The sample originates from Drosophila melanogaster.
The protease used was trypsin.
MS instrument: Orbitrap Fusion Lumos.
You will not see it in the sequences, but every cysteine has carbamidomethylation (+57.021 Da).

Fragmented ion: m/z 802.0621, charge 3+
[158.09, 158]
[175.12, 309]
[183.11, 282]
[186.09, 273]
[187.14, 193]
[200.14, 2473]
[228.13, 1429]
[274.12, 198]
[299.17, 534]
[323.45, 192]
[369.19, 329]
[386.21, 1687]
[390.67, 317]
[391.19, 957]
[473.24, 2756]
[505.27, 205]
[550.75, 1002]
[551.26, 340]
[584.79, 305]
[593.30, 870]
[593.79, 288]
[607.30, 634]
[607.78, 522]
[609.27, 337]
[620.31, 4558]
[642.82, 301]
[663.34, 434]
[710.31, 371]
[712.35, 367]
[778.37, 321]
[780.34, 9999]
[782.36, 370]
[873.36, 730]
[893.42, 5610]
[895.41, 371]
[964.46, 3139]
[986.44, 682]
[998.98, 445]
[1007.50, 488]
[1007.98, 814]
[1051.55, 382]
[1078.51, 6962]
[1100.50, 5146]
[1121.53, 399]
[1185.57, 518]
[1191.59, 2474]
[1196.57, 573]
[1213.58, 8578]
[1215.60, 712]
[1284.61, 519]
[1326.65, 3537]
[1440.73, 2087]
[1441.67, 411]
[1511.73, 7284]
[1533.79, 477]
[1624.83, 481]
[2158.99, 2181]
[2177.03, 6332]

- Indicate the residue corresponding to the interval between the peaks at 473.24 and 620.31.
  Difference 147.07, in line with phenylalanine (F) (residue mass 147.07).

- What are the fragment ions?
  175.12 y1 | 386.21 y3 | 473.24 y4 | 620.31 y5 | 780.34 y6 | 390.67 y6^2 | 893.42 y7 | 964.46 y8 | 1078.51 y9 | 1191.59 y10 | 1007.50 y17^2 | 2177.03 y18 | 228.13 b2 | 391.19 b3 | 1100.50 b9 | 550.75 b9^2 | 1213.58 b10 | 607.30 b10^2 | 1326.65 b11 | 1511.73 b13 | 1624.83 b14 | 369.19 y3-NH3 | 998.98 y17-NH3^2 | 1196.57 b10-NH3 | 712.35 b12-NH3^2 | 200.14 a2 | 186.09 int. NA | 274.12 int. LC | 299.17 int. INA

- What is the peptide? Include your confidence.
  NLYTLEHNDIINALCFSPNR (secure)

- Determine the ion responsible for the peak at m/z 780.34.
  The peak at m/z 780.34 is y6: the last 6 residues (CFSPNR), charge 1+.

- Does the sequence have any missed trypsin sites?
  No, none.